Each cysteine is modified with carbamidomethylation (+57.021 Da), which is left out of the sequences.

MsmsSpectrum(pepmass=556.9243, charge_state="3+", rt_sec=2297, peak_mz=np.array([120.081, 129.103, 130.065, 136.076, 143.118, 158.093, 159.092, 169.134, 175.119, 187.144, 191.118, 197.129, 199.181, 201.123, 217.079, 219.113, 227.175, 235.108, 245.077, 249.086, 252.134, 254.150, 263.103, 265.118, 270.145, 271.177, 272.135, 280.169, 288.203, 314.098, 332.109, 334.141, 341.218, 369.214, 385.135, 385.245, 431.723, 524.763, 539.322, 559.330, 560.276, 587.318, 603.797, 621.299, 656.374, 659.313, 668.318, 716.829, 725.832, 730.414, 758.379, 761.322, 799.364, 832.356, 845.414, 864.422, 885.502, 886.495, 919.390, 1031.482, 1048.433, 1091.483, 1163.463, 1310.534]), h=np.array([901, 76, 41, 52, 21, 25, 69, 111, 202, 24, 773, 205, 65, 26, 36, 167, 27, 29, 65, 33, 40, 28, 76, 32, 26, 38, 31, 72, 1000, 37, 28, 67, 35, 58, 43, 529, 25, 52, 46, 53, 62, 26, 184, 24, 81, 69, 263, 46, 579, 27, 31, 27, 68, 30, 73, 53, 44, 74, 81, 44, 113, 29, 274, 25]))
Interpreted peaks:
175.119: y1
288.203: y2
559.330: y4
280.169: y4²⁺
431.723: y7²⁺
524.763: y8²⁺
560.276: y9²⁺
603.797: y10²⁺
668.318: y11²⁺
725.832: y12²⁺
799.364: y13²⁺
219.113: b2
334.141: b3
158.093: y1-NH3
271.177: y2-NH3
758.379: y6-NH3
845.414: y7-NH3
1031.482: y8-NH3
659.313: y11-H2O²⁺
716.829: y12-H2O²⁺
191.118: a2
235.108: internal-FD-CO
245.077: internal-DE
263.103: internal-FD
272.135: internal-DR
314.098: internal-DES-H2O
332.109: internal-DES
120.081: immonium F
159.092: immonium W
Match: AFDESAWSTDRDLR - almost certain
Elemental formula: C71H105N21O26 | Theoretical neutral mass: 1667.7540 Da | Share of listed intensity explained: 68% | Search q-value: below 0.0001 | Protein: Aldehyde dehydrogenase (FRAAL3552, Q0RJW5) | Location: 67-80 | Residues whose order the peaks leave open: S8-D10, R11-D12

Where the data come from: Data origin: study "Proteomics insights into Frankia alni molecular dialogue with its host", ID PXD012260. Organism of origin: Frankia alni ACN14a. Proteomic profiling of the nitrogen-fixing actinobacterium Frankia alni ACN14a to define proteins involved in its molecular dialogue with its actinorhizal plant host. Conditions of this sample: strain: ACN14a. Proteolysis: trypsin. Run on Q Exactive.